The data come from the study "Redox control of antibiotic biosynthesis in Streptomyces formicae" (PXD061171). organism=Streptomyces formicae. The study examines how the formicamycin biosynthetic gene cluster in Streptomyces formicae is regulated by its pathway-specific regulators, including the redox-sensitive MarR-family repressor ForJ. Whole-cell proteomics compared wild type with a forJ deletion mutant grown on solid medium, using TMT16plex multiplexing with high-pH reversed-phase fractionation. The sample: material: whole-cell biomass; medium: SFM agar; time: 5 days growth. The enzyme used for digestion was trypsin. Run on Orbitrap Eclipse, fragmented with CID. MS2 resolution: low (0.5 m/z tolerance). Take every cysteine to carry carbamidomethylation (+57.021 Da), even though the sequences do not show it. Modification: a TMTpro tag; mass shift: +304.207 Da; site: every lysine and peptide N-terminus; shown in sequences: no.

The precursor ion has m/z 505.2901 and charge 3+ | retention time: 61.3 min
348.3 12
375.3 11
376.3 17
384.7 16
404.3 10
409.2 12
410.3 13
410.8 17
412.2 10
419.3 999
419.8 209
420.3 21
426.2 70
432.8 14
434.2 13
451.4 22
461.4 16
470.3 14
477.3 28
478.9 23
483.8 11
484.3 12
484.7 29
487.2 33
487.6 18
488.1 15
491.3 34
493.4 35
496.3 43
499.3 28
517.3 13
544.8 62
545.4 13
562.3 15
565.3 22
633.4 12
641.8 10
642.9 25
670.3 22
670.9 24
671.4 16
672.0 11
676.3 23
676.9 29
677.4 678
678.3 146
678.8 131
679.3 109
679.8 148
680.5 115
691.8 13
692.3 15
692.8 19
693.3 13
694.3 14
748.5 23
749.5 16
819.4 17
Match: WADAALRPGPR
Chance of being right: 99%
Monoisotopic mass: 1512.8486 Da; Mass error: -0.1 ppm; Intensity explained: 57%; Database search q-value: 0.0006; Organism: Streptomyces formicae; Residues the ladder does not order: A2-D3, A5-R7, P8-R11
Assigned peaks:
348.3 12 ?
375.3 11 ?
376.3 17 ?
384.7 16 ?
404.3 10 ?
409.2 12 ?
410.3 13 ?
410.8 17 ?
412.2 10 ?
419.3 999 y8(2+)
419.8 209 ?
420.3 21 ?
426.2 70 y4
432.8 14 ?
434.2 13 ?
451.4 22 ?
461.4 16 ?
470.3 14 ?
477.3 28 ?
478.9 23 ?
483.8 11 ?
484.3 12 ?
484.7 29 ?
487.2 33 ?
487.6 18 ?
488.1 15 ?
491.3 34 b1
493.4 35 ?
496.3 43 ?
499.3 28 ?
517.3 13 ?
544.8 62 b7(2+)
545.4 13 ?
562.3 15 ?
565.3 22 ?
633.4 12 ?
641.8 10 ?
642.9 25 ?
670.3 22 ?
670.9 24 ?
671.4 16 ?
672.0 11 ?
676.3 23 ?
676.9 29 ?
677.4 678 b3
678.3 146 b3+i
678.8 131 ?
679.3 109 ?
679.8 148 ?
680.5 115 ?
691.8 13 ?
692.3 15 ?
692.8 19 ?
693.3 13 ?
694.3 14 ?
748.5 23 b4
749.5 16 ?
819.4 17 ?